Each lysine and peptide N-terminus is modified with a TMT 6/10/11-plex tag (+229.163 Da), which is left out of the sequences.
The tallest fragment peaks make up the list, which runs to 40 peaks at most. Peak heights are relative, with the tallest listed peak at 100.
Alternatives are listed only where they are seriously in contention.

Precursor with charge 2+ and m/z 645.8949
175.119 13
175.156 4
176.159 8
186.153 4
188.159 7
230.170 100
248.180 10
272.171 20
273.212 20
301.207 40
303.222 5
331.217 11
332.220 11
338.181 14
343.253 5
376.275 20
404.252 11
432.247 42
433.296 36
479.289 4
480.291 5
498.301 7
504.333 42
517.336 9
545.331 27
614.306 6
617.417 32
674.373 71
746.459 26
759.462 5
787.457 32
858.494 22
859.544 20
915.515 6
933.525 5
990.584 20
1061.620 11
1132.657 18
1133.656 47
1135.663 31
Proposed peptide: AMLEIAGK, 0.99
PTMs: only the fixed ones
Monoisotopic mass: 1289.7783 Da
Precursor error: -2.4 ppm
Share of listed intensity explained: 70%
Backbone bonds with an ion: 7 of 7
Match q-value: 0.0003
Protein match: MTOR-associated protein MEAK7 (Dmel\CG5149, Q9VM22)
Protein's organism: Drosophila melanogaster
Measured neutral mass: 1289.775 Da
Residues whose order the peaks leave open: none
Peaks accounted for: intact tag at 230.170, a1 at 273.212, b1 at 301.207, y1 at 376.275, a2 at 404.252, b2 at 432.247, y2 at 433.296, y3 at 504.333, a3 at 517.336, b3 at 545.331, y4 at 617.417, b4 at 674.373, y5 at 746.459, a5 at 759.462, b5 at 787.457, b6 at 858.494, y6 at 859.544, b7 at 915.515, y7 at 990.584

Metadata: organism=Drosophila melanogaster. Conditions of this sample: run type: fraction series; strain: w1118; material: thorax (skeletal muscle), male; mixed conditions: age 1 week and 8 weeks; fraction: 4. Protein digestion was performed with trypsin. Instrument and fragmentation method: Orbitrap Fusion, HCD.